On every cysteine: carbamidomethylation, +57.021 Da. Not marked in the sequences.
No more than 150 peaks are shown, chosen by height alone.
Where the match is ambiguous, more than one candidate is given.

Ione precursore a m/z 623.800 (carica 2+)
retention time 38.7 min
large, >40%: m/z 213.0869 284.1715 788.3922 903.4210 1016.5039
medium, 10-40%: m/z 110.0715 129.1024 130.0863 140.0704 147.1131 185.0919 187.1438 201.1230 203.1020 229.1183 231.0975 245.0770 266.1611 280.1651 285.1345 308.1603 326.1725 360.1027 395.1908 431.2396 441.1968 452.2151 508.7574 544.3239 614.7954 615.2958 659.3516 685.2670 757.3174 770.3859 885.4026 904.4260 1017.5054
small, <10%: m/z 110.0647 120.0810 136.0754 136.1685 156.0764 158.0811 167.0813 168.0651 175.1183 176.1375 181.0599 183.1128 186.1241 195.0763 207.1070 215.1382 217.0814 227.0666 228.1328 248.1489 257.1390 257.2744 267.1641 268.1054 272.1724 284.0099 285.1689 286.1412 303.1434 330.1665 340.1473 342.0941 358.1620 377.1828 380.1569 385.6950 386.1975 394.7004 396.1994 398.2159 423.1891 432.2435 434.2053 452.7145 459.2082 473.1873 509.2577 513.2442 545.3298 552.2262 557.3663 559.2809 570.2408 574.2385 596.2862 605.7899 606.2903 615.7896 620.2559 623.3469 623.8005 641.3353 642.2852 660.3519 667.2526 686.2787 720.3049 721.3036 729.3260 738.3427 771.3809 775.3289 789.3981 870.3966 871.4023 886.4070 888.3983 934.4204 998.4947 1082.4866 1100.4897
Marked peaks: [(147.1131, "y1+ +K"), (284.1715, "y2+ +H"), (431.2396, "y3+ +F"), (544.3239, "y4+ +L"), (659.3516, "y5+ +D"), (788.3922, "y6+ +E"), (394.7004, "y6++"), (903.4210, "y7+ +D"), (452.2151, "y7++"), (1016.5039, "y8+ +L"), (508.7574, "y8++"), (559.2809, "y9++ +T"), (231.0975, "b2+ +ET"), (459.2082, "b4+ +LD"), (1100.4897, "b9+"), (129.1024, "y1-H2O+"), (130.0863, "y1-NH3+"), (266.1611, "y2-H2O+"), (641.3353, "y5-H2O+"), (770.3859, "y6-H2O+"), (385.6950, "y6-H2O++"), (885.4026, "y7-H2O+"), (998.4947, "y8-H2O+"), (213.0869, "b2-H2O+"), (326.1725, "b3-H2O+"), (441.1968, "b4-H2O+"), (570.2408, "b5-H2O+"), (685.2670, "b6-H2O+"), (1082.4866, "b9-H2O+"), (203.1020, "a2+"), (614.7954, "p-H2O++"), (623.8005, "p++"), (187.1438, "internal TL-CO"), (201.1230, "internal LD-CO"), (215.1382, "internal TL"), (217.0814, "internal DE-CO"), (227.0666, "internal DE-H2O"), (229.1183, "internal LD"), (245.0770, "internal DE"), (257.1390, "internal FH-CO"), (285.1345, "internal FH"), (330.1665, "internal TLD"), (340.1473, "internal LDE-H2O"), (342.0941, "internal DED-H2O"), (358.1620, "internal LDE"), (360.1027, "internal DED"), (398.2159, "internal LFH"), (473.1873, "internal LDED"), (513.2442, "internal DLFH"), (110.0715, "H immonium"), (120.0810, "F immonium"), (267.1641, "y2-H2O+ M+1"), (386.1975, "y6-H2O++ M+1"), (432.2435, "y3+ M+1"), (452.7145, "y7++ M+1"), (509.2577, "y8++ M+1"), (545.3298, "y4+ M+1"), (615.2958, "p-H2O++ M+1"), (660.3519, "y5+ M+1"), (789.3981, "y6+ M+1"), (886.4070, "y7-H2O+ M+1"), (904.4260, "y7+ M+1"), (1017.5054, "y8+ M+1")]
Assignment: ETLDEDLFHK - 99%
PTMs: none; Calculated mass: 1245.5877 Da; Share of listed intensity explained: 77%; Bonds covered: 9 of 9; Protein: Fermitin family homolog 1 (FERMT1, Q9BQL6); Residues: 662-671; Neutral mass: 1245.585 Da; Residues the ladder does not order: none

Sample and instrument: The sample comes from Homo sapiens. Fragmentation method: HCD.